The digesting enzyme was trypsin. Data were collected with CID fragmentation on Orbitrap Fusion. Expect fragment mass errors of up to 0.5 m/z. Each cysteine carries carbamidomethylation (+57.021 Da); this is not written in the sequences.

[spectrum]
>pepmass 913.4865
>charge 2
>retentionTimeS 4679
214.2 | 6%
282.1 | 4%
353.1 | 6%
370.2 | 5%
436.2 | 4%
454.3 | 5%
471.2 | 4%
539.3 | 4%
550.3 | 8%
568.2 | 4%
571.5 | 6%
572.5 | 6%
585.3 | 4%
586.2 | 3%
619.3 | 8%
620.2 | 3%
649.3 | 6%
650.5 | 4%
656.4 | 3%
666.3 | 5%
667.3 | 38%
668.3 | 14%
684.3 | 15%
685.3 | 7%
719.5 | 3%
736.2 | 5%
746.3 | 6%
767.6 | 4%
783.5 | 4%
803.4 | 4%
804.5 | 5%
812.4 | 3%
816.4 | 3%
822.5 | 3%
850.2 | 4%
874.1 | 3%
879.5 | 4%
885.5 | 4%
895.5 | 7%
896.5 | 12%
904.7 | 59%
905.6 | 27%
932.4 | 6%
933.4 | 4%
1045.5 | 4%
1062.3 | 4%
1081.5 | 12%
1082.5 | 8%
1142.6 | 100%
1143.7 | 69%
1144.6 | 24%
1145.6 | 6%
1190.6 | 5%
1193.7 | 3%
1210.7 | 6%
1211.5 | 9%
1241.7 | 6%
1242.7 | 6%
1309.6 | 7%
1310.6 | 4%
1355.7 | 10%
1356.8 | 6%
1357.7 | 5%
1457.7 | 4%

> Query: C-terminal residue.
Lysine, i.e. K.

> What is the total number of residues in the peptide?
It has 17 residues.

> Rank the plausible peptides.
QIGATNVPLEAINEQTK
Chance of being right: 99%
Also possible: none

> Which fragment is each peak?
214.2 = a2, 282.1 = b3-NH3, 353.1 = b4-NH3, 370.2 = b4, 454.3 = b5-NH3, 471.2 = b5, 568.2 = b6-NH3, 585.3 = b6, 619.3 = y5, 620.2 = y5+i, 656.4 = a7, 666.3 = b7-H2O, 667.3 = b7-NH3, 668.3 = b7-NH3+i, 684.3 = b7, 685.3 = b7+i, 803.4 = y7, 904.7 = precursor-H2O(2+), 932.4 = y8, 933.4 = y8+i, 1045.5 = y9, 1142.6 = y10, 1143.7 = y10+i, 1190.6 = b12-NH3, 1241.7 = y11, 1242.7 = y11+i, 1355.7 = y12, 1356.8 = y12+i

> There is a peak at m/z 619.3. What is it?
The peak at m/z 619.3 is assigned to y5, which represents the last 5 residues (NEQTK), charge 1+.

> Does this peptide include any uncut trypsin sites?
None were missed.

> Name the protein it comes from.
Eukaryotic translation initiation factor 5B (EIF5B, O60841), residues 667 to 683.

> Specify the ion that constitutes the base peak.
m/z 1142.6 is due to y10, that is, the last 10 residues (PLEAINEQTK), charge 1+.